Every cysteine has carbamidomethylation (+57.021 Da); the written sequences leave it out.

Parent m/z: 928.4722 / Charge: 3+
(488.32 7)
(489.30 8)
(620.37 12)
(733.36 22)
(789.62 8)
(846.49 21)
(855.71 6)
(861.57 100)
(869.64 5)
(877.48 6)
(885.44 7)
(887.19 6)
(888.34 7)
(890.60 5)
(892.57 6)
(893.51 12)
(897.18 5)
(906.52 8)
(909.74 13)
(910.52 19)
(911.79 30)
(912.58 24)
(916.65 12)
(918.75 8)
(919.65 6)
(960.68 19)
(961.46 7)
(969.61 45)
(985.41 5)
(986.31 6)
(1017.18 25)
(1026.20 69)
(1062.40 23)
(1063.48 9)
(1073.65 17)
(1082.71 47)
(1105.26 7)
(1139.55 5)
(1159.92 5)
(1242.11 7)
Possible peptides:
* DLDYLIIDTPPGTTDEHISAIENLK 90%
PTMs: none
Chemical formula: C123H195N29O44
Calculated monoisotopic mass: 2782.3913 Da
Precursor error: +1.3 ppm
Matched intensity: 69%
Observed mass: 2782.395 Da
Assigned peaks:
mz,ion
861.57,y16(2+)
911.79,y17(2+)
969.61,y18(2+)
1026.20,y19(2+)
1082.71,y20(2+)
620.37,b5
733.36,b6
846.49,b7
1062.40,b9
869.64,y8-H2O
960.68,y18-H2O(2+)
1017.18,y19-H2O(2+)
1073.65,y20-H2O(2+)
489.30,b4-H2O
1063.48,b9 13C

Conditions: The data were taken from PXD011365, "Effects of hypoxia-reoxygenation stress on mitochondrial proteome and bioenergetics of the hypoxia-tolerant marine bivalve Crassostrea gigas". Organism(s): Magallana gigas. Digest: trypsin. The fragment scans are low resolution (about ±0.5 m/z).